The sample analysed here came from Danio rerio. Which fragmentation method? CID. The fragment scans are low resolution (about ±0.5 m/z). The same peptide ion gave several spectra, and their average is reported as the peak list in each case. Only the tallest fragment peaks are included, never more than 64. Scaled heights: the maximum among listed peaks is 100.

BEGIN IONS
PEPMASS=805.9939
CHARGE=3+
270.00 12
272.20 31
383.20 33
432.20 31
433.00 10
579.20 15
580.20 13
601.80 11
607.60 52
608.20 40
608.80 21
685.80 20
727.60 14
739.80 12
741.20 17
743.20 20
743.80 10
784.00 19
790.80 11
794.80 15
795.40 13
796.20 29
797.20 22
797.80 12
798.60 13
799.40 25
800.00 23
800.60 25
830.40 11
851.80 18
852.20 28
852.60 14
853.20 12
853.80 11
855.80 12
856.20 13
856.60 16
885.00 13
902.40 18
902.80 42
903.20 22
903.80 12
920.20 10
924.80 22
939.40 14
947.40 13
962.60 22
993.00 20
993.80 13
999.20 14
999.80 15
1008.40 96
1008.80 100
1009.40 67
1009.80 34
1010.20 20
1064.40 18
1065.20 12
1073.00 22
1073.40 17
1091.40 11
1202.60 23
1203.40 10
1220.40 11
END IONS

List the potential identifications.
SLSLPDTGC(cam)DGVC(cam)EEGC(cam)FC(cam)PR 99%

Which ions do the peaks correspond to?
1008.80 is y17 2+; 607.60 is y9 2+; 902.80 is y15 2+; 383.20 is b4-H2O; 432.20 is y3; 272.20 is y2; 796.20 is y6; 852.20 is y14 2+; 1202.60 is b12; 1073.00 is b19 2+; 993.00 is b18 2+; 743.20 is y12 2+; 685.80 is y11 2+; 579.20 is y4; 601.80 is b12 2+; 1203.40 is b12 iso1

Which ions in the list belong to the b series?
b12, b18 and b19.

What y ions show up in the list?
y2, y3, y4, y6, y9, y11, y12, y14, y15 and y17.

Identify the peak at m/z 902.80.
At m/z 902.80: y15 2+, corresponding to the last 15 residues (TGCDGVCEEGCFCPR), charge 2+.

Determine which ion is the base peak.
The ion at m/z 1008.80 is y17 2+, corresponding to the last 17 residues (PDTGCDGVCEEGCFCPR), charge 2+.